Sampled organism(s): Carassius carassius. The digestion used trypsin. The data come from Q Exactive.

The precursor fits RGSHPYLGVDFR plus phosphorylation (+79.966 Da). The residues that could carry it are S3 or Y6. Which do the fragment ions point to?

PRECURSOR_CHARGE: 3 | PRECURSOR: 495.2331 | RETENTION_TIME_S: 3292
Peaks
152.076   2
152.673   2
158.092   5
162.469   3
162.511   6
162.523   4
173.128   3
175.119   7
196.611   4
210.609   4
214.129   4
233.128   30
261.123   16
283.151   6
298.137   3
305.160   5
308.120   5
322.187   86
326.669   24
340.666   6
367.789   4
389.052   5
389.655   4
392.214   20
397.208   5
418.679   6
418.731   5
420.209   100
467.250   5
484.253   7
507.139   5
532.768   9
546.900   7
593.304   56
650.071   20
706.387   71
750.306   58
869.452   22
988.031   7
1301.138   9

The assignment to S3 agrees with b5++ at 308.120 and y7 at 869.452, while the assignment to Y6 does not. The site of modification is S3; the peptide is RGS[Phospho]HPYLGVDFR.

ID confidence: 99%
Ions assigned: y1-NH3 at 158.092 | y1 at 175.119 | b4-H3PO4++ at 210.609 | b2 at 214.129 | PY-CO internal at 233.128 | PY internal at 261.123 | b3-H3PO4 at 283.151 | y2-NH3 at 305.160 | b5++ at 308.120 | y2 at 322.187 | b6-H3PO4++ at 340.666 | b6++ at 389.655 | b7-H3PO4++ at 397.208 | b4-H3PO4 at 420.209 | b10-H3PO4++ at 532.768 | y5 at 593.304 | y6 at 706.387 | y7 at 869.452